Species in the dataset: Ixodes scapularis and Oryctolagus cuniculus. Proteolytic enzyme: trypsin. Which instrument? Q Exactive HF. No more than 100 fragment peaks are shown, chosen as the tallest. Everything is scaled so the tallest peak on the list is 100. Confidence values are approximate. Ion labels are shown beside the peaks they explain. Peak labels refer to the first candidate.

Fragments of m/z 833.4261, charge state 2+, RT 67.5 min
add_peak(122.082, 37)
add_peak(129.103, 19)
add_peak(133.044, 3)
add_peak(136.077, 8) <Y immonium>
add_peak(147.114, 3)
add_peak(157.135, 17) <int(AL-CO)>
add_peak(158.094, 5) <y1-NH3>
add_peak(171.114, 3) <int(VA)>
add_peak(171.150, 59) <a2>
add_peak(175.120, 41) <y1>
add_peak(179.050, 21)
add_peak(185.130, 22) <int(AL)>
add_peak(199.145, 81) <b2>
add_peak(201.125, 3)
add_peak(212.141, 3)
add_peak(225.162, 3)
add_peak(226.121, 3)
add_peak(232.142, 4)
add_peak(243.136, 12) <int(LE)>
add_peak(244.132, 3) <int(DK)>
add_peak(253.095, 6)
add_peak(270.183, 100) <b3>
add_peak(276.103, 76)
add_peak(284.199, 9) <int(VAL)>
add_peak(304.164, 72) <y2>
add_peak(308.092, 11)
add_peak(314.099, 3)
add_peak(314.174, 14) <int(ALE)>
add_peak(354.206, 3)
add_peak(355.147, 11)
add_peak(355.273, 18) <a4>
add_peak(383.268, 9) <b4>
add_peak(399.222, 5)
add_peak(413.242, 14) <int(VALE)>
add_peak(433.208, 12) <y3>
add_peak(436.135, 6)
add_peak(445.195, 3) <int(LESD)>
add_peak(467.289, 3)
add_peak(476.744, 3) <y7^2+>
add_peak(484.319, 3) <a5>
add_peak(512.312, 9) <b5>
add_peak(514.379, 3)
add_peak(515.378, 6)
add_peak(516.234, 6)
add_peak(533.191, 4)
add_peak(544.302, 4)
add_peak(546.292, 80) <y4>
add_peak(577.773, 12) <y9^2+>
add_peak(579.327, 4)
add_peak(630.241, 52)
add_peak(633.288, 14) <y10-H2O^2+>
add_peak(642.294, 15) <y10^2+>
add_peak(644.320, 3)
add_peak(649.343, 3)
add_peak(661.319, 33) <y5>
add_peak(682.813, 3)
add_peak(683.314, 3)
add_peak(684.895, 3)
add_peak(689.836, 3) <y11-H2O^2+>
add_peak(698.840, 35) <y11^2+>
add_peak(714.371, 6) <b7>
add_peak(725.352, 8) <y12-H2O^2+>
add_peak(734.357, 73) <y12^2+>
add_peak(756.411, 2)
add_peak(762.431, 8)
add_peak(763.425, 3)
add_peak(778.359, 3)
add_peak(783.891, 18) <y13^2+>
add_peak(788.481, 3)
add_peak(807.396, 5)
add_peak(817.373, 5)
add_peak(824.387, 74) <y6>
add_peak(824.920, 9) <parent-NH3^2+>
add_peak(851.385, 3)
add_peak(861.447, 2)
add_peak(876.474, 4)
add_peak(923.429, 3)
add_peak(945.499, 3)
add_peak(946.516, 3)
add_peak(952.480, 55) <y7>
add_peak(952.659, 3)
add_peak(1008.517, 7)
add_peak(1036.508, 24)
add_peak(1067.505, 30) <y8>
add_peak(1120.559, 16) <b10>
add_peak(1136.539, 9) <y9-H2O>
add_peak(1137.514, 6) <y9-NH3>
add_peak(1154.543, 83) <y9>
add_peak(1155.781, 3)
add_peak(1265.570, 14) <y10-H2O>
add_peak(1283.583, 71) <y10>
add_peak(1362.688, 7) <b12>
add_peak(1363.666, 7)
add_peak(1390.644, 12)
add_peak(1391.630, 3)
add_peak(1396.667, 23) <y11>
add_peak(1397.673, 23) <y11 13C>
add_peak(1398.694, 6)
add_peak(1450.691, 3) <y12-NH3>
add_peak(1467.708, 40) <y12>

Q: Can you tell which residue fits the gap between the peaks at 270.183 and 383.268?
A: The peaks are 113.085 apart, matching leucine or isoleucine (L/I) with residue mass 113.084.

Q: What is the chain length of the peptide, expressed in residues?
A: Number of residues: 14.

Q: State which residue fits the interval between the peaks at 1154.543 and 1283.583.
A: The gap comes to 129.040. The residue that fits is glutamate (E), residue mass 129.043.

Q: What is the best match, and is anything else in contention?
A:
1) VVALESDKYDLEER | 99%

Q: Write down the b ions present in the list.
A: b2, b3, b4, b5, b7, b10 and b12.

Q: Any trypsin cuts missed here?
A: Yes: after K8 (1 in all).